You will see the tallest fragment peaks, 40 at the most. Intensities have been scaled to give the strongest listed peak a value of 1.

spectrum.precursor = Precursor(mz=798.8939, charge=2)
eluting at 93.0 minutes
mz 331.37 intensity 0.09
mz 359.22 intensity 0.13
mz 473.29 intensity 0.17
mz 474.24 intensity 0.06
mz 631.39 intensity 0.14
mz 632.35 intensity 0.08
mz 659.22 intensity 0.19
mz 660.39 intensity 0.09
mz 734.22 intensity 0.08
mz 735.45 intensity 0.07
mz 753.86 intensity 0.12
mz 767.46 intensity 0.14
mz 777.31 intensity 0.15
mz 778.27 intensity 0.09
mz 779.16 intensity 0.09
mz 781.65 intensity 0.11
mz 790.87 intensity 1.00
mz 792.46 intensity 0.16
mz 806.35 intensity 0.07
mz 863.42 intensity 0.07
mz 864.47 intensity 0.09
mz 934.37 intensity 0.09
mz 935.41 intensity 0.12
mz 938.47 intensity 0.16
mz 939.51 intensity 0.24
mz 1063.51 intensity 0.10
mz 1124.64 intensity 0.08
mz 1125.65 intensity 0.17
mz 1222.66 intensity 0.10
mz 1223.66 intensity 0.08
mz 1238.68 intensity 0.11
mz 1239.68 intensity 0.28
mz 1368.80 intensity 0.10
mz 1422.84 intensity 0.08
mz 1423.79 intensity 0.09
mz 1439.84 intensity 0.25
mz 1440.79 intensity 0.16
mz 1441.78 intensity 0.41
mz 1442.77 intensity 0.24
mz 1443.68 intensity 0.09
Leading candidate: [+229.1629]-ENWFGAQC[+57.0215]VTR (near certain)
Mass error: +0.9 ppm
Intensity explained: 45%
Backbone bonds with an ion: 8 of 10
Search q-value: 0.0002
Protein's organism: Paratrimastix pyriformis
Precursor neutral mass: 1595.773 Da
Identified fragments: y6 734.22, y8 938.47, y9 1124.64, y10 1238.68, b1 359.22, b2 473.29, b3 659.22, b4 806.35, b5 863.42, b6 934.37, b8 1222.66, b10 1422.84, a1 331.37, a3 631.39, parent-NH3++ 790.87, b2 13C 474.24, b3 13C 660.39, b8 13C 1223.66

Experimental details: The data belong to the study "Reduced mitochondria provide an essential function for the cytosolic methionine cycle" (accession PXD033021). Biological source: Paratrimastix pyriformis. The sample: material: cells; tmt channels: differential centrifugation subcellular fractions (LOPIT). Protein cleavage by trypsin. Setup: Orbitrap Fusion, CID. MS2 resolution: low (0.5 m/z tolerance).